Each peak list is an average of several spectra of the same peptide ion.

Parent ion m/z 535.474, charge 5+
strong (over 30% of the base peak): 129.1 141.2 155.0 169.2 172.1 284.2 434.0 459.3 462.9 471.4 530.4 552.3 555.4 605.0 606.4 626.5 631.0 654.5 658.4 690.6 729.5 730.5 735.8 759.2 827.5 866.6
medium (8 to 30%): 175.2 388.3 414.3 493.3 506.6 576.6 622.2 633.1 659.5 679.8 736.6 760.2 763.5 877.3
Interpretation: GNEPAPAFHHVHDIATLHAQAAAAAR (0.99)
PTMs: none
Calculated monoisotopic mass: 2672.3320 Da
Share of listed intensity explained: 51%
Annotated peaks: b2 (172.1), y1 (175.2), y4 (388.3), y9++ (434.0), y5 (459.3), y15+++ (506.6), y6 (530.4), y12++ (576.6), y18+++ (631.0), y13++ (633.1), y7 (658.4), y7 M+1 (659.5), y19+++ (679.8), y14++ (690.6), y8 (729.5), y8 M+1 (730.5), y21+++ (735.8), y15++ (759.2), y9 (866.6), y17++ (877.3)

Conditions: This sample is of Zea mays origin. Method used for fragmentation: HCD. Expect fragment mass errors of up to 0.5 m/z.